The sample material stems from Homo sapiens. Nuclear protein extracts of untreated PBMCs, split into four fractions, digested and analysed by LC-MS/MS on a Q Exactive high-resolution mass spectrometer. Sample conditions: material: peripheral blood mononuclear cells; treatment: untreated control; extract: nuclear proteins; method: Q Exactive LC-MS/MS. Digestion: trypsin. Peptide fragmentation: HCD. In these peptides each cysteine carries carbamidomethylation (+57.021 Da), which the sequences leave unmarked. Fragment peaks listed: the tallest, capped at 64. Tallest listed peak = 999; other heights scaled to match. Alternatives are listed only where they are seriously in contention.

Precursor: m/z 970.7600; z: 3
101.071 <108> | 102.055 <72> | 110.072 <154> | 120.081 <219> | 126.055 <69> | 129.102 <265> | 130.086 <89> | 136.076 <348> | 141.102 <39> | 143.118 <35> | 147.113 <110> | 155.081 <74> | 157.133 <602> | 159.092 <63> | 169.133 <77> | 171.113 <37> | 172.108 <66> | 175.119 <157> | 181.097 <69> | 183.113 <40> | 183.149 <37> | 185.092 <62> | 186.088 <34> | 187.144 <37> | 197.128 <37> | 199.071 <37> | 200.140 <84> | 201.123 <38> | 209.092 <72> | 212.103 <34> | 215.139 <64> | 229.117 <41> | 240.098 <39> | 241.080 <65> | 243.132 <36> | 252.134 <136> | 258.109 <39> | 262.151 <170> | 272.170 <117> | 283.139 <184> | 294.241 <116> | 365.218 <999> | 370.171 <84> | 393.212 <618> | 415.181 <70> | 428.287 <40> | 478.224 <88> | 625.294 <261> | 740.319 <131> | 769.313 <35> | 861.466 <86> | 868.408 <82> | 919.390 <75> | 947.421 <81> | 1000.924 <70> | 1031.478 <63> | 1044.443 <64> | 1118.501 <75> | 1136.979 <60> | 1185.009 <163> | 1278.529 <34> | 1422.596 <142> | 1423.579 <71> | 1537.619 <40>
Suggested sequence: Q[Deamidated]PAIMPGQSYGLEDGSCSYKDFSESR
How sure: uncertain, 55%
Close rivals: QPAIMPGQSYGLEDGSCSYKDFSESR at M+1 (outside chance, 35%)
Precursor neutral mass: 2909.258 Da
Identified fragments (best match):
101.071 <108> (Imm-Q) | 102.055 <72> (a1) | 110.072 <154> (none) | 120.081 <219> (Imm-F) | 126.055 <69> (none) | 129.102 <265> (none) | 130.086 <89> (none) | 136.076 <348> (Imm-Y) | 141.102 <39> (none) | 143.118 <35> (none) | 147.113 <110> (none) | 155.081 <74> (none) | 157.133 <602> (none) | 159.092 <63> (none) | 169.133 <77> (none) | 171.113 <37> (none) | 172.108 <66> (none) | 175.119 <157> (y1) | 181.097 <69> (none) | 183.113 <40> (none) | 183.149 <37> (none) | 185.092 <62> (none) | 186.088 <34> (none) | 187.144 <37> (none) | 197.128 <37> (none) | 199.071 <37> (none) | 200.140 <84> (none) | 201.123 <38> (none) | 209.092 <72> (b2-H2O) | 212.103 <34> (none) | 215.139 <64> (none) | 229.117 <41> (none) | 240.098 <39> (none) | 241.080 <65> (none) | 243.132 <36> (none) | 252.134 <136> (none) | 258.109 <39> (none) | 262.151 <170> (y2) | 272.170 <117> (none) | 283.139 <184> (int(PGQ)) | 294.241 <116> (none) | 365.218 <999> (none) | 370.171 <84> (int(PGQS)) | 393.212 <618> (b4-H2O) | 415.181 <70> (int(GLED)) | 428.287 <40> (none) | 478.224 <88> (y4) | 625.294 <261> (y5) | 740.319 <131> (y6) | 769.313 <35> (y13^2) | 861.466 <86> (none) | 868.408 <82> (y7) | 919.390 <75> (none) | 947.421 <81> (none) | 1000.924 <70> (none) | 1031.478 <63> (y8) | 1044.443 <64> (none) | 1118.501 <75> (y9) | 1136.979 <60> (none) | 1185.009 <163> (y21^2) | 1278.529 <34> (y10) | 1422.596 <142> (y12) | 1423.579 <71> (none) | 1537.619 <40> (y13)